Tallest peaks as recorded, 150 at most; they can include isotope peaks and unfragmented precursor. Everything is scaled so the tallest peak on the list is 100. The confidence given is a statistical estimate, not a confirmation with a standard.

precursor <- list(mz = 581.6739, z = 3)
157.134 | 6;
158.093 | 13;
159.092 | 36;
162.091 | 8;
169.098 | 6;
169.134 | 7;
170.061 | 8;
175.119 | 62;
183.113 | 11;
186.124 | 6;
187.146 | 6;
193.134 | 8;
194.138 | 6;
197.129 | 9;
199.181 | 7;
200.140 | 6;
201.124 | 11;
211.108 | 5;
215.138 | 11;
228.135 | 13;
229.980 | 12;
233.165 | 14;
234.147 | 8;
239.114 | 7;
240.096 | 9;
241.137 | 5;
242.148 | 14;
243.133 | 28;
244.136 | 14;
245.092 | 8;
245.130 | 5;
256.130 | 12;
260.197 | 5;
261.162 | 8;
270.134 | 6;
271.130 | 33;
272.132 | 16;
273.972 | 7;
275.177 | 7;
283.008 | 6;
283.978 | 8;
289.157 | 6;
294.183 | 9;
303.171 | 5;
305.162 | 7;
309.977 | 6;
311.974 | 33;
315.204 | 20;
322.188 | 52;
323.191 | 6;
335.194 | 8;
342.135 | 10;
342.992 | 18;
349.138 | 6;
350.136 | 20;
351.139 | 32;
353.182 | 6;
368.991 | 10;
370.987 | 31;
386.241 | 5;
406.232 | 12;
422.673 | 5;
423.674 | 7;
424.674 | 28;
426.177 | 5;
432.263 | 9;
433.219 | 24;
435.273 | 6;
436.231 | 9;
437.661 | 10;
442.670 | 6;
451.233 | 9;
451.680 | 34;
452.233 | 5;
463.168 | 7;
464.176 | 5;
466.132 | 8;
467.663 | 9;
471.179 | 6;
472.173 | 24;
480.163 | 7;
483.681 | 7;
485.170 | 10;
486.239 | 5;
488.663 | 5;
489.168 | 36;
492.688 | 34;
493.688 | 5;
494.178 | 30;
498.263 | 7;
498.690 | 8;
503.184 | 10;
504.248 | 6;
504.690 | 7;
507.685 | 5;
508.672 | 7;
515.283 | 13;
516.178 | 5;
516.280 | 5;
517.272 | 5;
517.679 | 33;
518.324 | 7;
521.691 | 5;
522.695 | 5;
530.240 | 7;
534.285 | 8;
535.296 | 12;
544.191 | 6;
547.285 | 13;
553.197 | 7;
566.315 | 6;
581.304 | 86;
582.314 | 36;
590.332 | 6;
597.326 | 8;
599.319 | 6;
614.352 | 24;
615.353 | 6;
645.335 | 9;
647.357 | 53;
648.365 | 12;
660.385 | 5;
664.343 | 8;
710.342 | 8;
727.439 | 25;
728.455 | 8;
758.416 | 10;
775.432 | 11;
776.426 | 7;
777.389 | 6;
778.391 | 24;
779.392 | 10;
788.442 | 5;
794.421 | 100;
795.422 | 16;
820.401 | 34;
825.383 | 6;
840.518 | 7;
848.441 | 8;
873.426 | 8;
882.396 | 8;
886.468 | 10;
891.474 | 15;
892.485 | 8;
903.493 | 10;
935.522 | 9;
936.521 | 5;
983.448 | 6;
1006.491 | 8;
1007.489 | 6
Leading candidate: SK[+57.0215]LEVLLQQLQATSK (0.20); alternatively [+57.0215]-SKLEVLLQQLQATSK (0.20)
Observed mass: 1742.000 Da
Annotation (first sequence): y_3-H2O++ at 159.092; b_6+ at 727.439; b_5+ at 614.352; b_4+ at 515.283; y_4+ at 406.232; b_2-NH3+ at 256.130; y_7+ at 775.432; y_8+ at 903.493; y_8-NH3+ at 886.468; y_7-NH3+ at 758.416; b_5-NH3+ at 597.326; y_5+ at 534.285; y_2+ at 234.147; y_3+ at 335.194; b_4-NH3+ at 498.263; b_7+ at 840.518; b_5+ isotope at 615.353; b_3+ at 386.241; y_5-NH3+ at 517.272; b_11-H2O++ at 660.385

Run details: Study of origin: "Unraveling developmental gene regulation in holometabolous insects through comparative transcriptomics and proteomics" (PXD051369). Species sampled: Bombyx mori. Sample details: material: whole animal; time: egg, freshly laid (white); stage: egg. Proteins were cut into peptides with trypsin. The peptide ions were fragmented by HCD; the mass spectrometer was Orbitrap Exploris 480.